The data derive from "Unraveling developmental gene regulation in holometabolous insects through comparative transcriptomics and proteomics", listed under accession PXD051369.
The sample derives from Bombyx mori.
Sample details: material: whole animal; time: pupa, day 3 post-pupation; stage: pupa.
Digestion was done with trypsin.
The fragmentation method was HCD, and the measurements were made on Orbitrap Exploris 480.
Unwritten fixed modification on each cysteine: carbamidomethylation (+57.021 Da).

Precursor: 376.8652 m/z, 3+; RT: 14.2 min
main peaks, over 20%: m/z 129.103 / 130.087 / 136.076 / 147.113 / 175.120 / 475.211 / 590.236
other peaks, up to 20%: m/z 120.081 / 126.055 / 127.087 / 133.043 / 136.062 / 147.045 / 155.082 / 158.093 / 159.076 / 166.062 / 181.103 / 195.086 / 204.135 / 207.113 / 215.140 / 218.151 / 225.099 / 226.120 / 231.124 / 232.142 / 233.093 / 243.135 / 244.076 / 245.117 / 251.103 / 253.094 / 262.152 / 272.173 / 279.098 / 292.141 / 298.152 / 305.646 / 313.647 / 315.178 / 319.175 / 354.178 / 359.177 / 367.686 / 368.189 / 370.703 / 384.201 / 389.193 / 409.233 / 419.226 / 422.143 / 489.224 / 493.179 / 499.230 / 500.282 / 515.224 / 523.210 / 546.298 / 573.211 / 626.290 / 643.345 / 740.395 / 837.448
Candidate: HGPPPPHHPR (high)
Mods: none | Elemental formula: C51H73N19O11 | Calculated mass: 1127.5737 Da | Explained intensity: 16% | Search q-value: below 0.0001 | Measured neutral mass: 1127.574 Da
Interpreted peaks:
158.093: y(1)-NH3
175.120: y(1)
195.086: b(2)
272.173: y(2)
292.141: b(3)
370.703: y(6)++
389.193: b(4)
409.233: y(3)
419.226: y(7)++
546.298: y(4)
643.345: y(5)
740.395: y(6)
837.448: y(7)